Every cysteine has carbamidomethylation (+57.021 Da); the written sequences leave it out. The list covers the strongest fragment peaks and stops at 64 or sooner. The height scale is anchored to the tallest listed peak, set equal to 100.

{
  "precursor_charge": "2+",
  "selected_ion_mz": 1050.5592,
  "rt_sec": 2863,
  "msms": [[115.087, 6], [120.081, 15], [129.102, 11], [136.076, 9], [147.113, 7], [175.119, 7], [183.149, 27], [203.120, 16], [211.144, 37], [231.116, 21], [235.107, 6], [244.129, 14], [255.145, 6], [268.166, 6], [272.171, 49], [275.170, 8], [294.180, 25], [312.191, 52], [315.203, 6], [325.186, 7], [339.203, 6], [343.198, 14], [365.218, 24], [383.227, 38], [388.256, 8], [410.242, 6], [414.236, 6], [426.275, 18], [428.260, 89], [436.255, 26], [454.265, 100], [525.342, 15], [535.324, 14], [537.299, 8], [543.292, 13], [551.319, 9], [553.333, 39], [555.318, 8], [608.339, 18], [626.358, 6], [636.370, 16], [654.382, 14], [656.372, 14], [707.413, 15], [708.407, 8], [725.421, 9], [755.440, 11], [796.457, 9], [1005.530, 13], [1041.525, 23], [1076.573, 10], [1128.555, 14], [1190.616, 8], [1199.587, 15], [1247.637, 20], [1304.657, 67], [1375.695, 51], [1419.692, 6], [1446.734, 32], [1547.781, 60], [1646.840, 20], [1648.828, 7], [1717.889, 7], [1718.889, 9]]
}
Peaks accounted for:
m/z 454.265: b5
m/z 428.260: y4
m/z 1304.657: y13
m/z 1547.781: y16
m/z 312.191: b3
m/z 1375.695: y14
m/z 272.171: y2
m/z 553.333: b6
m/z 383.227: b4
m/z 211.144: b2
m/z 1446.734: y15
m/z 183.149: a2
m/z 436.255: b5-H2O
m/z 294.180: b3-H2O
m/z 365.218: b4-H2O
m/z 1646.840: y17
m/z 1247.637: y12
m/z 636.370: b7-H2O
m/z 707.413: b8-H2O
m/z 525.342: a6
m/z 535.324: b6-H2O
m/z 343.198: int. TAAV
m/z 656.372: y6
m/z 654.382: b7
m/z 244.129: int. TAA
m/z 543.292: y5
m/z 1005.530: y9
m/z 755.440: y7
m/z 1076.573: y10
m/z 796.457: b9
m/z 725.421: b8
m/z 1718.889: y18 13C
m/z 136.076: Imm-Y
m/z 1190.616: y11
m/z 175.119: y1
m/z 1717.889: y18
m/z 255.145: y2-NH3
Candidates, best first:
  PLTAAVTAAGGNASYVLDGVPR, near certain, 99%
Chemical formula: C92H150N26O30 | Theoretical neutral mass: 2099.1011 Da | Error: +1.3 ppm | Explained intensity: 78% | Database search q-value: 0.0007 | Neutral mass: 2099.104 Da | Residues whose order the peaks leave open: P1-L2, S14-Y15, G19-V20

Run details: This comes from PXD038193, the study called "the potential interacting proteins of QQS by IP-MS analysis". The sample comes from Arabidopsis thaliana. Recorded for this sample: material: anthers; time: flower stage 12-15; genotype: QQS overexpression (35S:QQS-Flag); extract: anti-FLAG immunoprecipitation. Digestion enzyme: trypsin. Acquisition: HCD on LTQ.